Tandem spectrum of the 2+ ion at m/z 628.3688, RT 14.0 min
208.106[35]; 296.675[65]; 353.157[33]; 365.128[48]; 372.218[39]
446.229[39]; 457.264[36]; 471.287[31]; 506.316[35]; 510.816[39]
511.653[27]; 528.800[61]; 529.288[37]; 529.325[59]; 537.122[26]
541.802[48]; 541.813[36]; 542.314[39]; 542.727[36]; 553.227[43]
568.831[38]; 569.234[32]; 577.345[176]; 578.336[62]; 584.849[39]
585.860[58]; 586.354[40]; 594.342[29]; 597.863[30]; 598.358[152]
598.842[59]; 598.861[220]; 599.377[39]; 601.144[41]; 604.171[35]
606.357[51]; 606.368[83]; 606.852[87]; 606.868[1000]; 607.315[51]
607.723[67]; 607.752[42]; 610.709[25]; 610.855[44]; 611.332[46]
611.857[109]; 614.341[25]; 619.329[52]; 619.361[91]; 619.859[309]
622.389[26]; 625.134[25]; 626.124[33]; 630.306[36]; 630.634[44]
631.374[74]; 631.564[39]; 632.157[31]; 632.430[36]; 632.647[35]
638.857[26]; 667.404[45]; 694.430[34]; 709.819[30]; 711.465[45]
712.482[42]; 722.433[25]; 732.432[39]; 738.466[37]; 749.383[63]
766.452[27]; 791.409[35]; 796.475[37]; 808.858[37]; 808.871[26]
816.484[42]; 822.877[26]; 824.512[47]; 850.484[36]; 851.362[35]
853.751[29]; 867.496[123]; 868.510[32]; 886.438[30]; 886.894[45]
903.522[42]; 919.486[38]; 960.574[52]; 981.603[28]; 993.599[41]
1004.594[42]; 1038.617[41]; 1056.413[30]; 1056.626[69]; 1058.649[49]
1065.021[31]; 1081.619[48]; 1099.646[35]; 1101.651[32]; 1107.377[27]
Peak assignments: 372.218: y3-NH3, 506.316: b4-H2O, 541.813: y9-NH3 2+, 542.314: y9-NH3 2+ 13C, 614.341: y5-NH3, 619.361: prec-H2O 2+, 619.859: prec-NH3 2+, 631.374: y5, 732.432: y6, 738.466: b6, 850.484: b7-NH3, 867.496: b7, 903.522: y7, 1081.619: b9, 1099.646: y9
Candidate: RPVK[+43.0058]TLELTR, probability 0.70
Observed mass: 1254.723 Da

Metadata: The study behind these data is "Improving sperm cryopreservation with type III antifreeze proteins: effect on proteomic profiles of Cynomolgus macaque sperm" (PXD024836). Sample conditions: organism: Macaca fascicularis; material: sperm. Protease: trypsin. Spectra from timsTOF Pro.